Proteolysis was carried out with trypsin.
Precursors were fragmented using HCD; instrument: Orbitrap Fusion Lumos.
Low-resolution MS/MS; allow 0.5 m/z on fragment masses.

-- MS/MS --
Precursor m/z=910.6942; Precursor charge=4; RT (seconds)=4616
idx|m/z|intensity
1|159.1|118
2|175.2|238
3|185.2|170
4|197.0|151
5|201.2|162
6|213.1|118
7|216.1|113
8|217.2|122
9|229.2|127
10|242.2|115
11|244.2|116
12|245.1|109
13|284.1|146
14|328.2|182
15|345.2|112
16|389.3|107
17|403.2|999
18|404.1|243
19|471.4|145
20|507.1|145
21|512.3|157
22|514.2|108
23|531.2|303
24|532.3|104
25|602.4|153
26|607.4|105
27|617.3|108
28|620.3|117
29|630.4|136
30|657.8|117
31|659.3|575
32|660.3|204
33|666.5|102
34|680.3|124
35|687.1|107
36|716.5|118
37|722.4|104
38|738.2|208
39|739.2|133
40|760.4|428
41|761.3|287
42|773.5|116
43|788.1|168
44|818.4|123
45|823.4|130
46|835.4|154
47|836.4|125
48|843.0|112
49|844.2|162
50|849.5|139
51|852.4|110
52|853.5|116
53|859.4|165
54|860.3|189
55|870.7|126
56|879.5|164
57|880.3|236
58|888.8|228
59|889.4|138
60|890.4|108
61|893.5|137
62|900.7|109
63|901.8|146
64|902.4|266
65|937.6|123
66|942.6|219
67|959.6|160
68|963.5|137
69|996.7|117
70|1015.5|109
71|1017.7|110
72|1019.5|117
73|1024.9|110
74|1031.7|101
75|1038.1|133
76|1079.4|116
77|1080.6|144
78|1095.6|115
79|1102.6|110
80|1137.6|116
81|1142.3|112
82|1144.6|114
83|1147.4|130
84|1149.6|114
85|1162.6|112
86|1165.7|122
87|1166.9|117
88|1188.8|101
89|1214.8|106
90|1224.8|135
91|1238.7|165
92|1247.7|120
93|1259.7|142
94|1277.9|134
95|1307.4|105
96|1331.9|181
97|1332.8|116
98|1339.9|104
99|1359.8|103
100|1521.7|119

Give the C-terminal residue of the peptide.
Arginine, symbol R.

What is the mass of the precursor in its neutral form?
Neutral mass = 4 × (m/z − 1.00728) = 3638.748 Da.

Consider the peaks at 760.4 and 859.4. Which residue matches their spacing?
The residue mass of valine (V) is 99.1, which matches the gap of 99.0.

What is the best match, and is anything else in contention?
KSPFFDIKPVSIDVIAGESADFEC[+47.9847]HVTGAQPMR
Posterior probability: 85%

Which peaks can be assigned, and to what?
* 175.2 = y_1
* 403.2 = y_3
* 531.2 = y_4
* 602.4 = y_5
* 659.3 = y_6
* 760.4 = y_7
* 859.4 = y_8
* 1147.4 = y_10
* 216.1 = b_2
* 722.4 = b_6
* 835.4 = b_7
* 963.5 = b_8
* 1359.8 = b_12
* 844.2 = b_15++
* 879.5 = b_16++
* 514.2 = y_4-NH3
* 404.1 = y_3 iso1
* 532.3 = y_4 iso1
* 660.3 = y_6 iso1

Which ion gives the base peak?
It is y_3 at m/z 403.2: the last 3 residues (PMR), charge 1+.

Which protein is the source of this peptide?
Titin (TTN, Q8WZ42), residues 7196 to 7228.